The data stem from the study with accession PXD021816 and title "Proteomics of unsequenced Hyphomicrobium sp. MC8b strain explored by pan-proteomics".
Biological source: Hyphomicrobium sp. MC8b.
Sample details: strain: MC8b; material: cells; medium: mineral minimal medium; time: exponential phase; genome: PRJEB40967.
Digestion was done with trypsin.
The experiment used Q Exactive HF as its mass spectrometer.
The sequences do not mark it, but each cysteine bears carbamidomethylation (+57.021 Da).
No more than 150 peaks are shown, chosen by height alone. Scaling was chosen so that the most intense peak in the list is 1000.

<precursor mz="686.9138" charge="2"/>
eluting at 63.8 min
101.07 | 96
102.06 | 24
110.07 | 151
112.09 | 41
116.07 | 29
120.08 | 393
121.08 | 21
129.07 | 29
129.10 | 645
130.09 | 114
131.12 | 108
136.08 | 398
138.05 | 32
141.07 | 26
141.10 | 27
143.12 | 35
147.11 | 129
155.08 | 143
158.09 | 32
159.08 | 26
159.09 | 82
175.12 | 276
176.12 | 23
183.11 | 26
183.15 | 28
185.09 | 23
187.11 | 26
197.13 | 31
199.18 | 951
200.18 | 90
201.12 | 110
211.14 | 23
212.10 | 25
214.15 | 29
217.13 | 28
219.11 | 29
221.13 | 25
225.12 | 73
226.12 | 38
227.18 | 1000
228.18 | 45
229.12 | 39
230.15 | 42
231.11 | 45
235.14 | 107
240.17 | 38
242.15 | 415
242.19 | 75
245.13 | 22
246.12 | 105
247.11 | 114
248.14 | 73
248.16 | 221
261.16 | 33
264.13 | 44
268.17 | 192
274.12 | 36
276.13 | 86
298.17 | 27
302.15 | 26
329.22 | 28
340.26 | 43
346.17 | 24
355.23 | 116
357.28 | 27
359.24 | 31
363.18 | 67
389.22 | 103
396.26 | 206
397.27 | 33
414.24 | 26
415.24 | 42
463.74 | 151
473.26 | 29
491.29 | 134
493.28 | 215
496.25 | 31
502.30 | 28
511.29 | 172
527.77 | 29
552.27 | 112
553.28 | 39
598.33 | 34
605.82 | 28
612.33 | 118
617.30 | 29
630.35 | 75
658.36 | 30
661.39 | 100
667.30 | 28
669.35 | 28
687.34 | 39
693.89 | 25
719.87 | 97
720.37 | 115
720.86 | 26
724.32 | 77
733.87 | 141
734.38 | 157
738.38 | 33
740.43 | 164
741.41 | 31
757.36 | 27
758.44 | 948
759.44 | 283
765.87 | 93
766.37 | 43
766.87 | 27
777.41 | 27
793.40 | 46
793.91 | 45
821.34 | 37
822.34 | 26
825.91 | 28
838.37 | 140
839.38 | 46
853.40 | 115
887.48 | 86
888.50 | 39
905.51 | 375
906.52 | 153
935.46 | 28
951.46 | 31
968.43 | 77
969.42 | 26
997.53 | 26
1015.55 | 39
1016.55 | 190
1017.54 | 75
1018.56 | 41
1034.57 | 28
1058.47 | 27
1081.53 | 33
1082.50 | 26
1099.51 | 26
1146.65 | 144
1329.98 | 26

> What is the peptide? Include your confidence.
ILIQFPGLKDTK, 99%

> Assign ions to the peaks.
y1 at 147.11; y2 at 248.16; y3 at 363.18; y4 at 491.29; y6 at 661.39; y7 at 758.44; y8 at 905.51; y10 at 1146.65; b2 at 227.18; b3 at 340.26; y1-18 at 129.10; y1-17 at 130.09; y2-18 at 230.15; y7-18 at 740.43; y7-17 at 741.41; y9-18 at 1015.55; a2 at 199.18; internal PG at 155.08; internal IQ-28 at 214.15; internal FP-28 at 217.13; internal IQ at 242.15; internal LK at 242.19; internal FP at 245.13; internal QF-28 at 248.14; internal PGL at 268.17; internal QF at 276.13; internal FPG at 302.15; internal LIQ at 355.23; internal IQF at 389.22; internal PGLK at 396.26; internal GLKD at 414.24; internal FPGL at 415.24; internal LIQF at 502.30; internal PGLKD at 511.29; internal PGLKDT at 612.33; Q immonium at 101.07; F immonium at 120.08; F immonium+i at 121.08; a2+i at 200.18; b2+i at 228.18; internal PGLK+i at 397.27; y7+i at 759.44; y8+i at 906.52

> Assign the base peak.
Peak at m/z 227.18, assigned b2: the first 2 residues (IL), charge 1+.

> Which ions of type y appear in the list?
y1, y2, y3, y4, y6, y7, y8 and y10.